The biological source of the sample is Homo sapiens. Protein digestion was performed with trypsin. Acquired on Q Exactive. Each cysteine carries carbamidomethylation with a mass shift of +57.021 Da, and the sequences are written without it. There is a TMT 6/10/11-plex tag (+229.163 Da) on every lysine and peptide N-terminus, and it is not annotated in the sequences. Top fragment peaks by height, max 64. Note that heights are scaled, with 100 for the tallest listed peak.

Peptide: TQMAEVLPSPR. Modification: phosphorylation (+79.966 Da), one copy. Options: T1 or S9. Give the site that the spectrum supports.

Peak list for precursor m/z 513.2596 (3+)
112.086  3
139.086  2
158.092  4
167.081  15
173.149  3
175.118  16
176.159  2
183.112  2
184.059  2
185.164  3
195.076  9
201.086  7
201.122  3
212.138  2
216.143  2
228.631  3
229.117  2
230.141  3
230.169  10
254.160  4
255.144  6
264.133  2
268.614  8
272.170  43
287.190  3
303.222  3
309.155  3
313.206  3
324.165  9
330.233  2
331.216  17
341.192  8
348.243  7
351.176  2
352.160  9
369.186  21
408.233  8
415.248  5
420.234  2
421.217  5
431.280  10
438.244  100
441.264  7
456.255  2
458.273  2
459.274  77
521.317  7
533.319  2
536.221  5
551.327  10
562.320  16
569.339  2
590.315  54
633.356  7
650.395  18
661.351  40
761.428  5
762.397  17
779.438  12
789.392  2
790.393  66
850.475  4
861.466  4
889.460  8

Answer: S9 (TQMAEVLPS(ph)PR). It is S9, and not T1, that fits b2+ at 459.274, b3+ at 590.315 and b5+ at 790.393.

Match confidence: 99%
What each peak is:
175.12	y1+ +R
272.17	y2+ +P
536.22	y4+ +PS(ph)
268.61	y4++
331.22	b1+ +T
459.27	b2+ +Q
590.32	b3+ +M
661.35	b4+ +A
790.39	b5+ +E
889.46	b6+ +V
158.09	y1-NH3+
254.16	y2-H2O+
255.14	y2-NH3+
341.19	y3-H3PO4+
438.24	y4-H3PO4+
551.33	y5-H3PO4+
650.40	y6-H3PO4+
779.44	y7-H3PO4+
850.48	y8-H3PO4+
441.26	b2-H2O+
303.22	a1+
431.28	a2+
562.32	a3+
633.36	a4+
762.40	a5+
861.47	a6+
201.09	int AE
201.12	int EV-CO
229.12	int EV
112.09	imm R-NH3
230.17	tag ion